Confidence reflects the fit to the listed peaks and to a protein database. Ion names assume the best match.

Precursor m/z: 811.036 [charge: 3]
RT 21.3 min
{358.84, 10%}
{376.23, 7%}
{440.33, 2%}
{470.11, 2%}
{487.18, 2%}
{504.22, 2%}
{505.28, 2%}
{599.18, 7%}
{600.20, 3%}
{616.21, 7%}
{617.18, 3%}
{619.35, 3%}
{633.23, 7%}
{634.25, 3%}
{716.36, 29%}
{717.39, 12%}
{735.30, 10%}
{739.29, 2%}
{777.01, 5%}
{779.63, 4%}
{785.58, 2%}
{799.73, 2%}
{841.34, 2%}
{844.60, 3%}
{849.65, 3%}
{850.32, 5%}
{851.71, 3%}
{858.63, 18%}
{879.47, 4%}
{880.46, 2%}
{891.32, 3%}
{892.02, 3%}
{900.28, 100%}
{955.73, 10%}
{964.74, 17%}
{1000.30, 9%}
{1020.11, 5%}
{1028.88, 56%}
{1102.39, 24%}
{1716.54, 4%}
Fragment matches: [(505.28, "y2"), (619.35, "y3"), (716.36, "y4"), (358.84, "y4++"), (879.47, "y5"), (440.33, "y5++"), (851.71, "y12++"), (900.28, "y13++"), (964.74, "y14++"), (1000.30, "y15++"), (1102.39, "y17++"), (735.30, "y17+++"), (504.22, "b5"), (633.23, "b6"), (777.01, "b14++"), (858.63, "b15++"), (487.18, "b5-NH3"), (616.21, "b6-NH3"), (1028.88, "b18++ or y16++"), (617.18, "b6-NH3 13C"), (634.25, "b6 13C"), (717.39, "y4 13C"), (880.46, "y5 13C")]
Best match: NNFGAEPPHQNGEC[+57.0215]YPNEK[+229.1629] [99%]
Modifications: carbamidomethylation on C14 and a TMT 6/10/11-plex tag on K19
Elemental formula: C101[13C]4H152N29[15N]O35S
Cleavages seen: 9 of 18
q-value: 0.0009
Protein: Heat shock protein 105 kDa (HSPH1, Q92598)
Location: 832-850
Taxon: Homo sapiens
Precursor neutral mass: 2430.086 Da

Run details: The sample comes from Homo sapiens. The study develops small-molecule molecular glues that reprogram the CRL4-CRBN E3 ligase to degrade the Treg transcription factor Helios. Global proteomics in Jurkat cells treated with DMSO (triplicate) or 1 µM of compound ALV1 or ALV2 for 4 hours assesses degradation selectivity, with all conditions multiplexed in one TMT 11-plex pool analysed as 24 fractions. The peptides result from digestion with trypsin. Instrument = Orbitrap Fusion Lumos; fragmentation = CID. Fragment m/z values are accurate only to about 0.5.